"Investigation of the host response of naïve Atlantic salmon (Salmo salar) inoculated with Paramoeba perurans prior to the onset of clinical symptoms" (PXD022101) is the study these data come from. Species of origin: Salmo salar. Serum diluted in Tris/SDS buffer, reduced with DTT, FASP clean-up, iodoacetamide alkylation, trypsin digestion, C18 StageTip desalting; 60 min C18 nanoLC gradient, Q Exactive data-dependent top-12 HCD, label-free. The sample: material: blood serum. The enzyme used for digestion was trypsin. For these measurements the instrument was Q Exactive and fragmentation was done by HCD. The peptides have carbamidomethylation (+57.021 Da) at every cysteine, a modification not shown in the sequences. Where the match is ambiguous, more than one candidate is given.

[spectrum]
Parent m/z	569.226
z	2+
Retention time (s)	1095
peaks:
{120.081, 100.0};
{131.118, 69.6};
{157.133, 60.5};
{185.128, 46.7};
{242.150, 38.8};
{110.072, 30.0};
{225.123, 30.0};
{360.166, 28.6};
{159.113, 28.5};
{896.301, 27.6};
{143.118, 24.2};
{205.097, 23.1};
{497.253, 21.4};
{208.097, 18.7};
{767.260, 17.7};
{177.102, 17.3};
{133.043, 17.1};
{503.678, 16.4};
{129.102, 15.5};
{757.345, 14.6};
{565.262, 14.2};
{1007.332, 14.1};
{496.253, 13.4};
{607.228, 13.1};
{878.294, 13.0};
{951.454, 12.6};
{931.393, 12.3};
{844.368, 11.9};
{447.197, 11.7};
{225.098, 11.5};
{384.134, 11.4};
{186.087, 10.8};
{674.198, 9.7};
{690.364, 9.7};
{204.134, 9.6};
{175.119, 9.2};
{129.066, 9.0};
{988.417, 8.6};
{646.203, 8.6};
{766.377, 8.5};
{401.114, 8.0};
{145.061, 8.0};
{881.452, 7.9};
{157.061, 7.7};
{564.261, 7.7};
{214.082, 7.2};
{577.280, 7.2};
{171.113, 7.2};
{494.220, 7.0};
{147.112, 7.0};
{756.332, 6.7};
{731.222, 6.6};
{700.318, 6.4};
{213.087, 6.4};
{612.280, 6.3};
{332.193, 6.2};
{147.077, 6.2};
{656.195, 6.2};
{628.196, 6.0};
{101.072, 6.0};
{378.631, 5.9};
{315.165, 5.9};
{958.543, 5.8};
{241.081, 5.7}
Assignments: {"y3+ +HGF": 360.17, "y4+ +S": 447.20, "y5+ +C": 607.23, "y6+ +C": 767.26, "y6++": 384.13, "y7+ +E": 896.30, "b2+ +LQ": 242.15, "y2-H2O+": 205.10, "y7-H2O+": 878.29, "y8-NH3+": 1007.33, "y8-H2O++": 503.68, "b2-NH3+": 225.12, "Q immonium": 101.07, "H immonium": 110.07, "F immonium": 120.08, "C(cam) immonium": 133.04}
Proposed sequence: LQECCSHGF
Confidence: 99%
Modified residues: only the fixed ones | Chemical formula: C46H68N14O16S2 | Source protein: Complement C4 (LOC106573398, A0ABM3EVL7) | Precursor neutral mass: 1136.437 Da | Peptide ends: one end was not made by the enzyme | Order not fixed by the main ion series: L1-Q2, H7-F9